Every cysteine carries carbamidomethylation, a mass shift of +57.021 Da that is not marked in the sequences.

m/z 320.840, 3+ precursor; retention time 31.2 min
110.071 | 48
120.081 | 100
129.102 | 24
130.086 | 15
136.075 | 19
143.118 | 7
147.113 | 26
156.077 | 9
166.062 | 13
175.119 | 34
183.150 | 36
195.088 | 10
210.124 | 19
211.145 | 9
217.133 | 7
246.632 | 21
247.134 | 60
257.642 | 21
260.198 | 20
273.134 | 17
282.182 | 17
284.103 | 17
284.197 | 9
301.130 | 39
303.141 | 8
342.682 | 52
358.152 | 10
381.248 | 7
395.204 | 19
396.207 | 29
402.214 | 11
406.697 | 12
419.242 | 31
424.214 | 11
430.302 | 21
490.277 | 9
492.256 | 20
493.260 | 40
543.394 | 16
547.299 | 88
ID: LYHGAPFR, probability 99%
Neutral mass: 959.498 Da
Fragment matches: immonium H at 110.071, immonium F at 120.081, immonium Y at 136.075, y1 at 175.119, internal HG at 195.088, y3^2+ at 210.124, internal YH-28 at 273.134, internal YH at 301.130, y6^2+ at 342.682, internal YHG at 358.152, b3-18 at 396.207, y3-17 at 402.214, y3 at 419.242, y7^2+ at 424.214, y4 at 490.277, y5 at 547.299

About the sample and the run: Sample from Homo sapiens. Experimental condition: material: laser-microdissected kidney biopsy tissue (FFPE); clinical group: idiopathic nephrotic syndrome. The digest was prepared with trypsin. How were the spectra acquired? On Orbitrap Exploris 480, using HCD.